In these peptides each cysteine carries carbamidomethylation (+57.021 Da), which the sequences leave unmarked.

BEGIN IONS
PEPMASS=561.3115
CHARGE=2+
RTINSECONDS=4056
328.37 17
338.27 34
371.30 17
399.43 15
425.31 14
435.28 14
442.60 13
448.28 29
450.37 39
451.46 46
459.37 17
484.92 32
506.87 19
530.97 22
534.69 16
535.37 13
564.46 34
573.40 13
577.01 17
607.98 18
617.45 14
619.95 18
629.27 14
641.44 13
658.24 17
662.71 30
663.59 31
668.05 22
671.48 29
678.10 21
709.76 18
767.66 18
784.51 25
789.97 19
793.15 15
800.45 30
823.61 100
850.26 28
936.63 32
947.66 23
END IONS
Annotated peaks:
338.27,y2
451.46,y3
564.46,y4
663.59,y5
823.61,y6
936.63,y7
459.37,b4
671.48,b6
784.51,b7
947.66,b8
Top hit: ANLCVLLYR - 99%
Formula: C50H84N14O13S; Share of listed intensity explained: 39%; Backbone bonds with an ion: 7 of 8; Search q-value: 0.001; Organism: Homo sapiens; Precursor neutral mass: 1120.608 Da; Peptide ends: one end was not made by the enzyme

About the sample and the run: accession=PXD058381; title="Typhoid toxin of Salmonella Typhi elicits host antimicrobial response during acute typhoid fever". Sample origin: Homo sapiens. Sample conditions: material: blood plasma, immunodepleted of 14 abundant proteins. Digested with trypsin. MS2 spectra: CID, acquired on LTQ Orbitrap Elite. Fragments were measured at unit resolution, so match them within 0.5 m/z.